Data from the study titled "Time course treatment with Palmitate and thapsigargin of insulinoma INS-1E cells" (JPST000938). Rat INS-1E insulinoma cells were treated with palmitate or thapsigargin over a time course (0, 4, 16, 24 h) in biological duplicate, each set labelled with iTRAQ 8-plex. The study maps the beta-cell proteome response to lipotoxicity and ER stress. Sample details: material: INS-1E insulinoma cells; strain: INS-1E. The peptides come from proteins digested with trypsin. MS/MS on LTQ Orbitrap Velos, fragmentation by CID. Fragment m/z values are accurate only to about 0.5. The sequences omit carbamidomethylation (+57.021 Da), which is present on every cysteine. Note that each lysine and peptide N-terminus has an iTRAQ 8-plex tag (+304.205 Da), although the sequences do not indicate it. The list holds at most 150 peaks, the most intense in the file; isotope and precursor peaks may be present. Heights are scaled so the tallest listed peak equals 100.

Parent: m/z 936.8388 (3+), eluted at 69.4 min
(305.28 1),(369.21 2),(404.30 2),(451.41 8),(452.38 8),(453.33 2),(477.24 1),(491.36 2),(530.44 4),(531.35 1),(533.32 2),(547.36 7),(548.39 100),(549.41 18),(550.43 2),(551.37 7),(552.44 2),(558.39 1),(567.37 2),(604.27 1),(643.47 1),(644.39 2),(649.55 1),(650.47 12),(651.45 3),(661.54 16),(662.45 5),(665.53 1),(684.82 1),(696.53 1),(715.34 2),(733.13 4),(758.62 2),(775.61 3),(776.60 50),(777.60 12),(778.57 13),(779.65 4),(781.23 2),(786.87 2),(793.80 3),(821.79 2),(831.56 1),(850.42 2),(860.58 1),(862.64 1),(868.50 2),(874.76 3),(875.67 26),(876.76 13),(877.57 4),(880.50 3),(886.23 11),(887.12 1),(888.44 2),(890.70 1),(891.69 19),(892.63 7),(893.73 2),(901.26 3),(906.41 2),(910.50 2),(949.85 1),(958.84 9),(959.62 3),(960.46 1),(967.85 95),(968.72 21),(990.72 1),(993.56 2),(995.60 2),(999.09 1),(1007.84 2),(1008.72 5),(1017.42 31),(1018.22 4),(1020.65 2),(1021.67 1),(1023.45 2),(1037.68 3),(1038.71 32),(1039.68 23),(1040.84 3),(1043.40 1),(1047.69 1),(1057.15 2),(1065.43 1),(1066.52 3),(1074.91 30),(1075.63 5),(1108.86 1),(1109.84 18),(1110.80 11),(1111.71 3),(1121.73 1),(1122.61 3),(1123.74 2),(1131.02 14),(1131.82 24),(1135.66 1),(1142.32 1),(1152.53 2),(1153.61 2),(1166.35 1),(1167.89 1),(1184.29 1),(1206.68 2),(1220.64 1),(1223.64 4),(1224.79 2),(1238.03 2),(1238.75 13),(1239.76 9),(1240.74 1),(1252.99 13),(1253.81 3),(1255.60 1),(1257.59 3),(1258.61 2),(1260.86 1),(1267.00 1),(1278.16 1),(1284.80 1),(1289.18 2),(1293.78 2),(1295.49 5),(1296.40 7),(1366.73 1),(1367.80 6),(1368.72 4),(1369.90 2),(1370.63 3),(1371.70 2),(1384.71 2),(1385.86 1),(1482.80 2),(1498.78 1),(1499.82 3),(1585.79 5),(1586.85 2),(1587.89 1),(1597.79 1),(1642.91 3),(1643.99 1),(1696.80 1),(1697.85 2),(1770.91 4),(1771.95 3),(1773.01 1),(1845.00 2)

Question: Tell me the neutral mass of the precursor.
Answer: 2807.495 Da, the result of (m/z minus 1.00728) times 3.

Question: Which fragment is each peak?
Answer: 451.41 -> y(1) +K, 548.39 -> y(2) +P, 661.54 -> y(3) +L, 776.60 -> y(4) +D, 875.67 -> y(5) +V, 1223.64 -> y(8) +GQY, 452.38 -> b(1) +F, 551.37 -> b(2) +V, 650.47 -> b(3) +V, 778.57 -> b(4) +Q, 891.69 -> b(5) +L, 1109.84 -> b(7) +FA, 1238.75 -> b(8) +E, 1367.80 -> b(9) +E, 1585.79 -> b(10) +W(+31.99), 1642.91 -> b(11) +G, 967.85 -> b(13)²⁺ +QY, 1017.42 -> b(14)²⁺ +V, 1074.91 -> b(15)²⁺ +D, 1131.02 -> b(16)²⁺ +L, 530.44 -> y(2)-H2O, 886.23 -> y(12)²⁺ or b(12)²⁺, 1038.71 -> y(6) or b(6), 453.33 -> b(1) isotope, 531.35 -> y(2)-H2O isotope, 549.41 -> y(2) isotope, 552.44 -> b(2) isotope, 651.45 -> b(3) isotope, 662.45 -> y(3) isotope, 777.60 -> y(4) isotope, 779.65 -> b(4) isotope, 876.76 -> y(5) isotope, 892.63 -> b(5) isotope, 1110.80 -> b(7) isotope, 1224.79 -> y(8) isotope, 1239.76 -> b(8) isotope, 1368.72 -> b(9) isotope, 1586.85 -> b(10) isotope, 1643.99 -> b(11) isotope

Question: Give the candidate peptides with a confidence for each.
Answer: FVVQLFAEEW(+31.99)GQYVDLPK
Assignment confidence: high, 90%